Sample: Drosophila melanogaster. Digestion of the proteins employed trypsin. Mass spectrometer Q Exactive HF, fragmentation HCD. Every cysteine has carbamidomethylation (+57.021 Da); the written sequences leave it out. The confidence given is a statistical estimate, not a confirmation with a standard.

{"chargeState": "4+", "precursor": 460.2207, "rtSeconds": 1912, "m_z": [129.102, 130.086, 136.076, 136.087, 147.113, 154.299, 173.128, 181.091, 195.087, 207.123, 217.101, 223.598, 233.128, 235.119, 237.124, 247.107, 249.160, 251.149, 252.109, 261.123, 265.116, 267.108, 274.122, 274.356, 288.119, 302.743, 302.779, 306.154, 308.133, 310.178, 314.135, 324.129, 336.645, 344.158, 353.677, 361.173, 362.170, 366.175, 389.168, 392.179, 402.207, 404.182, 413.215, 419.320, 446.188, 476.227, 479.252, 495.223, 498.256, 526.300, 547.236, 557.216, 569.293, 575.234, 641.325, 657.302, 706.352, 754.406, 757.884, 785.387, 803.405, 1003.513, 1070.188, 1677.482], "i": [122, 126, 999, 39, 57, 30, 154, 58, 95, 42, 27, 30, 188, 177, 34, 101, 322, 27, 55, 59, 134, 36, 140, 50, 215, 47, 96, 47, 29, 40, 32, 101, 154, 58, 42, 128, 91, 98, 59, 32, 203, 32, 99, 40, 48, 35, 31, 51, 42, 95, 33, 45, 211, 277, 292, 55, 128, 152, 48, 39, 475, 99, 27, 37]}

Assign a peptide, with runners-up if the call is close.
1. GGHHGEPYTVPHASTYK [99%]

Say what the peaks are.
129.102 is y1-18, 130.086 is y1-17, 136.076 is Imm-Y, 147.113 is y1, 195.087 is b4^2, 207.123 is PH-28 internal, 223.598 is b5^2, 233.128 is PY-28 internal, 235.119 is PH internal, 237.124 is YT-28 internal, 247.107 is YT-18 internal, 252.109 is b3, 261.123 is PY internal, 265.116 is YT internal, 288.119 is b6^2, 306.154 is PHA internal, 310.178 is y2, 324.129 is HGE internal, 336.645 is b7^2, 344.158 is PYT-18 internal, 353.677 is y6^2, 361.173 is a4, 362.170 is PYT internal, 389.168 is b4, 402.207 is y7^2, 446.188 is b5, 498.256 is y4, 547.236 is a6, 557.216 is b6-18, 569.293 is y5, 575.234 is b6, 657.302 is PHASTY internal, 706.352 is y6, 785.387 is y7-18, 803.405 is y7, 1003.513 is y9